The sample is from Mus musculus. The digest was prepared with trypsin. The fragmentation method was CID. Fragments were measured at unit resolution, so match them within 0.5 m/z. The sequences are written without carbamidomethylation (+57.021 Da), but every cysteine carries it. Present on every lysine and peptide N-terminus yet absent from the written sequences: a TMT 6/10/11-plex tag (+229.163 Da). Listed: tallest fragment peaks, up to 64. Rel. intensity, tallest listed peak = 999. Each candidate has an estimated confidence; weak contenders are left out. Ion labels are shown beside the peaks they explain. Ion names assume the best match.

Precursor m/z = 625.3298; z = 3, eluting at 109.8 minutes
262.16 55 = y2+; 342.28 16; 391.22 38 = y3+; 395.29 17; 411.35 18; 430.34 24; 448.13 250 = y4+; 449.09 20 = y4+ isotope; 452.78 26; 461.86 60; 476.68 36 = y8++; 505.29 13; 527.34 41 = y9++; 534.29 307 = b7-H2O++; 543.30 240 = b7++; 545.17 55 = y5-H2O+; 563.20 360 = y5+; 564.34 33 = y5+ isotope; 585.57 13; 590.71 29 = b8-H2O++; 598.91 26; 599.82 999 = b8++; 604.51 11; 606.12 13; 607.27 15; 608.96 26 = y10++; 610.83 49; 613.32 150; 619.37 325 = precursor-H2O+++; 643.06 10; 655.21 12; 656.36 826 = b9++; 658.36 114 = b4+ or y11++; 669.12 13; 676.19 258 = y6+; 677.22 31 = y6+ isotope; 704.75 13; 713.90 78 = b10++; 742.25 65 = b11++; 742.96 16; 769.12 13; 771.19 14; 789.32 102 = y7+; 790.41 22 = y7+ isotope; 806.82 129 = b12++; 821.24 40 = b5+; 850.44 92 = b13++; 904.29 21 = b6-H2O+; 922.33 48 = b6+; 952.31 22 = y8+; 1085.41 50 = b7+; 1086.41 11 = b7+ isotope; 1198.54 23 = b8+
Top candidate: VETVYTYLLDGESR
Confidence: 0.99
Molecular formula: C81[13C]4H133N18[15N]O28
Explained intensity: 90%
Bonds covered: 10 of 13
Measured neutral mass: 1872.968 Da